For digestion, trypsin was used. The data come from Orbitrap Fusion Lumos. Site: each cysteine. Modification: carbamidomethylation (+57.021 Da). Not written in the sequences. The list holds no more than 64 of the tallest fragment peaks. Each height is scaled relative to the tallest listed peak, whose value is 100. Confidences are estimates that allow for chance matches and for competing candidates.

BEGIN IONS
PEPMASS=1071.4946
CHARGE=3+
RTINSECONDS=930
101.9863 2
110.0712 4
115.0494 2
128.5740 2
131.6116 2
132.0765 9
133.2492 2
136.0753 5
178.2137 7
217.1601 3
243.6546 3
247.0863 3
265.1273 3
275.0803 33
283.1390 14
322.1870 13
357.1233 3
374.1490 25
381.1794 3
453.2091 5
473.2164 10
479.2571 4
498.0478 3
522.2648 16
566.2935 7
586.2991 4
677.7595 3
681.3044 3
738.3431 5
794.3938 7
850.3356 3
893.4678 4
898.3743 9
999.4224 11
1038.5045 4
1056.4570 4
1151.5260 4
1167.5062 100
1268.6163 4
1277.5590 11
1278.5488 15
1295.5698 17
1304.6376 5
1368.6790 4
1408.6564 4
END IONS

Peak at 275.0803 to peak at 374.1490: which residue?
Taking the difference yields 99.0687, in agreement with valine (V), residue mass 99.0684.

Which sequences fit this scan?
* NCVVLSDIHIDIM[Oxidation]DYIQPATCTDAEFR, probability 0.99

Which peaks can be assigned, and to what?
imm. H: 110.07
imm. Y: 136.08
a2: 247.09
b2: 275.08
y2: 322.19
b3-NH3: 357.12
b3: 374.15
int SDIH: 453.21
b4: 473.22
int DIHI: 479.26
y4: 522.26
b5: 586.30
y6: 738.34
y7: 898.37
y8: 999.42
b9: 1038.50
y10: 1167.51
y11-H2O: 1277.56
y11-NH3: 1278.55
y11: 1295.57
y12: 1408.66

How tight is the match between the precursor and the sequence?
With a calculated m/z of 1071.4948, the error comes to -0.1 ppm.

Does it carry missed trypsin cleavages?
Missed cleavages: none.

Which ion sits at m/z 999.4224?
m/z 999.4224 corresponds to y8, i.e. the last 8 residues (TCTDAEFR), charge 1+.